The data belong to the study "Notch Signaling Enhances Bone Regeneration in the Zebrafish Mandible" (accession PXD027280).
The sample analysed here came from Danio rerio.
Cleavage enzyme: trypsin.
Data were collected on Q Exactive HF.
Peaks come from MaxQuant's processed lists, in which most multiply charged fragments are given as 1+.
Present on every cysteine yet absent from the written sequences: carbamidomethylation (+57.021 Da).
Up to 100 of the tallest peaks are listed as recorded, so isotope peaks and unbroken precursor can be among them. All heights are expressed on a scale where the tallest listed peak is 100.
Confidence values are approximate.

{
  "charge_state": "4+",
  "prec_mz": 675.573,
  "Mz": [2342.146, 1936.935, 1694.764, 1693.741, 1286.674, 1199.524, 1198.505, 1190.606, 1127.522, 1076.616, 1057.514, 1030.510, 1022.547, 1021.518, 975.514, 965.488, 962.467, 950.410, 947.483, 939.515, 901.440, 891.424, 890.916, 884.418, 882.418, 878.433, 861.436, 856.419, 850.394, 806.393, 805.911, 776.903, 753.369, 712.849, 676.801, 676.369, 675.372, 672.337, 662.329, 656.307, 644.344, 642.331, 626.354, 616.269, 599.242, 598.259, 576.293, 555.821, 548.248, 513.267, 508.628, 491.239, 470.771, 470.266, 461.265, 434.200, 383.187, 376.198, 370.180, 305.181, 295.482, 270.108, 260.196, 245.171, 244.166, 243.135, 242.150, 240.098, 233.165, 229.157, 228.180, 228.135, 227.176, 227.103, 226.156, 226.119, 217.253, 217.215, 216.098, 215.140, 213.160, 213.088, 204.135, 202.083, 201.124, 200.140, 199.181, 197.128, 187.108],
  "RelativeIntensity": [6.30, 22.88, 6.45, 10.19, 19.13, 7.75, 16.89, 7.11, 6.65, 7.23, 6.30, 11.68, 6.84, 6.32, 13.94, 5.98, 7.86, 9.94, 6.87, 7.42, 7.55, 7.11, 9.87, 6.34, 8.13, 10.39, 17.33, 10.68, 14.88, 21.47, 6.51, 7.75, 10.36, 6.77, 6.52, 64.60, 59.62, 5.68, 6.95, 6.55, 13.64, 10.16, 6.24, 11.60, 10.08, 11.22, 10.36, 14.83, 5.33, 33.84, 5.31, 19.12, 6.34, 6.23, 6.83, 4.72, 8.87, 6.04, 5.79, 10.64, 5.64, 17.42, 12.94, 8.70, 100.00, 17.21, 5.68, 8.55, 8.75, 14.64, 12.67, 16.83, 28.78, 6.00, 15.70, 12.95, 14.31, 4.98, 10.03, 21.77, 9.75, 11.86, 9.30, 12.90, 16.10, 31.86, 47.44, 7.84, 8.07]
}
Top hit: SNTGGQAFPQCVFDHWQILPGDPK, probability 0.90
Molecular formula: C121H175N33O36S | Share of listed intensity explained: 23% | Taxon: Danio rerio
Assigned peaks: 202.083 b2+, 216.098 internal-TGG, 226.156 y2-H2O+, 244.166 y2+, 245.171 y2+ M+1, 270.108 internal-PGD, 513.267 y5+, 598.259 b7-H2O+, 599.242 b7-NH3+, 616.269 b7+, 626.354 y6+, 856.419 y14++, 1936.935 y16+